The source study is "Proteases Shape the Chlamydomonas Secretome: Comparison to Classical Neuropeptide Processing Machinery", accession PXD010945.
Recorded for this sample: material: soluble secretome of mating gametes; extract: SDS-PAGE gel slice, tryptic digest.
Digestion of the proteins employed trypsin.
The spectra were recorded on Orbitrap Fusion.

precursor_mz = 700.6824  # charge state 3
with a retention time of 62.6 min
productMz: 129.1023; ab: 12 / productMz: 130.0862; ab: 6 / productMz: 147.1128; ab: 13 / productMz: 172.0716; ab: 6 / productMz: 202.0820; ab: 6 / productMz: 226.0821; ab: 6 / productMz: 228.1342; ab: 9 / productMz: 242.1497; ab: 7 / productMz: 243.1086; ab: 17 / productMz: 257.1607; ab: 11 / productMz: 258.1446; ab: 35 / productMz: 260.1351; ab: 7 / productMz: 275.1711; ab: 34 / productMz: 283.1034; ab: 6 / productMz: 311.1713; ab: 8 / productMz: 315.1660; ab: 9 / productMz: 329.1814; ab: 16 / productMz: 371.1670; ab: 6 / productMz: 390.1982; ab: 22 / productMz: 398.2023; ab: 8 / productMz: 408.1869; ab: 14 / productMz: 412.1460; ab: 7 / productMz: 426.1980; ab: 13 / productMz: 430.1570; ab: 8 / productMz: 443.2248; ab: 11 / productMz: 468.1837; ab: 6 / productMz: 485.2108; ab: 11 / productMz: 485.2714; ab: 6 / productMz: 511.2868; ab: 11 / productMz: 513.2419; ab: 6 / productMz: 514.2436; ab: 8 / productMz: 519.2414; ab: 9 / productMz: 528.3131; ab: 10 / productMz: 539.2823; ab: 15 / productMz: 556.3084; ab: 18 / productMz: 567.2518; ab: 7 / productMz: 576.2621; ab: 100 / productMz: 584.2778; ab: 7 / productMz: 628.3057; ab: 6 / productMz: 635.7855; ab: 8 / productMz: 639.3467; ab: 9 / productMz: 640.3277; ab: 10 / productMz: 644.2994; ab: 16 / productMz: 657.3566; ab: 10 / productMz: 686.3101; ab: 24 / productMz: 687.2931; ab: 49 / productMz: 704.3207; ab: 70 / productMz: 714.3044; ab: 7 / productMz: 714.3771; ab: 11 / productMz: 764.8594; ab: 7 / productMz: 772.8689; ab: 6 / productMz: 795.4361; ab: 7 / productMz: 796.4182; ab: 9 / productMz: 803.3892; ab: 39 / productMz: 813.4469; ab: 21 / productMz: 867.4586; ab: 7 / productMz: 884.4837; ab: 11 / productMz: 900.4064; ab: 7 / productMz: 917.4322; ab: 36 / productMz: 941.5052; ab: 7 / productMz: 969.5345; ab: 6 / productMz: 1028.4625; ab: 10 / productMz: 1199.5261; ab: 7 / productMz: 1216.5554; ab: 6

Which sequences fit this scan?
1. AGISNLTGVAGNQNVQGEDQK: confident, 99%

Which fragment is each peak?
y5+ (576.26) | y6+ (704.32) | y6-NH3+ (687.29) | y7+ (803.39) | y8+ (917.43) | y2-NH3+ (258.14) | y2+ (275.17) | y6-H2O+ (686.31) | y3+ (390.20) | b9+ (813.45) | b6+ (556.31) | internal NQ (243.11) | b4+ (329.18) | y12++ (644.30) | b6-NH3+ (539.28) | b5-NH3+ (426.20) | y1+ (147.11) | y1-H2O+ (129.10) | y2-H2O+ (257.16) | b8+ (714.38) | b10+ (884.48) | b5+ (443.22) | a6+ (528.31) | y9-NH3+ (1028.46) | b7-NH3+ (640.33) | b7+ (657.36) | internal ISN (315.17) | y4+ (519.24) | b9-NH3+ (796.42) | internal NL (228.13) | b7-H2O+ (639.35) | y12-NH3++ (635.79) | internal QGED (430.16) | y9-H2O++ (514.24) | b4-H2O+ (311.17) | y11-NH3+ (1199.53) | b3+ (242.15) | y8-NH3+ (900.41) | b10-NH3+ (867.46) | b9-H2O+ (795.44) | b11+ (941.51) | y15++ (772.87) | y11+ (1216.56) | internal SN (202.08) | internal GN (172.07) | y1-NH3+ (130.09) | internal AGNQ (371.17)